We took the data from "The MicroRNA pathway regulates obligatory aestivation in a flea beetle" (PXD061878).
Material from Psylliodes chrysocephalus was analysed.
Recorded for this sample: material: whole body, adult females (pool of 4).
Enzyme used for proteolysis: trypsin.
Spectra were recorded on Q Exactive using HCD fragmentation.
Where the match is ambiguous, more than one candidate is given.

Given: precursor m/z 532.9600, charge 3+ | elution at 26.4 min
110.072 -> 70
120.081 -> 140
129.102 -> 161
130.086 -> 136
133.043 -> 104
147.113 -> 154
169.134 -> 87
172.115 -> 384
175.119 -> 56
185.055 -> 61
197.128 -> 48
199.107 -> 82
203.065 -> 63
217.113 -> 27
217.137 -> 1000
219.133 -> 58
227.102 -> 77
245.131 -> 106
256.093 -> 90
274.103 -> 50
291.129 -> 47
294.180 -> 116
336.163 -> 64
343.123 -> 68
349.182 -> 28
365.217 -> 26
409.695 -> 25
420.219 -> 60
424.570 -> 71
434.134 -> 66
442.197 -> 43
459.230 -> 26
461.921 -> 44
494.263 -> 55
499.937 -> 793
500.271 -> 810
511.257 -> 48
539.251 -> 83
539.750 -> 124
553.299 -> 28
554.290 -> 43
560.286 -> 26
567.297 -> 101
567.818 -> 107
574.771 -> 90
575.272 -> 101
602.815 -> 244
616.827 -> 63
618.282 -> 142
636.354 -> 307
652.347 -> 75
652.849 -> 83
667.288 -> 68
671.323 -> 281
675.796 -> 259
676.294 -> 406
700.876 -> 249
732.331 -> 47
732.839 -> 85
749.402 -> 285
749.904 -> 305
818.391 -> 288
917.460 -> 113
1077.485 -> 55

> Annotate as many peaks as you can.
110.07: imm(H)
120.08: imm(F)
129.10: y1-H2O
130.09: y1-NH3
147.11: y1
169.13: a2
197.13: b2
294.18: y2
365.22: y3
424.57: y10 3+
499.94: y12 3+
500.27: y12 3+ iso1
560.29: b9 2+
567.82: y9 2+
616.83: b10 2+
636.35: y10 2+
652.35: b11 2+
652.85: b11 2+ iso1
700.88: y11 2+
749.40: y12 2+
749.90: y12 2+ iso1

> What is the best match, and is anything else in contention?
VPEHQRPQFLAFK
Posterior probability: 99%
Likely also present: MIDSAC(+57.02)VFHNASSR (3+), giving y1 175.12, b2 245.13, y3 349.18, y4 420.22, y6 671.32, y7 818.39, y8 917.46, y9 1077.49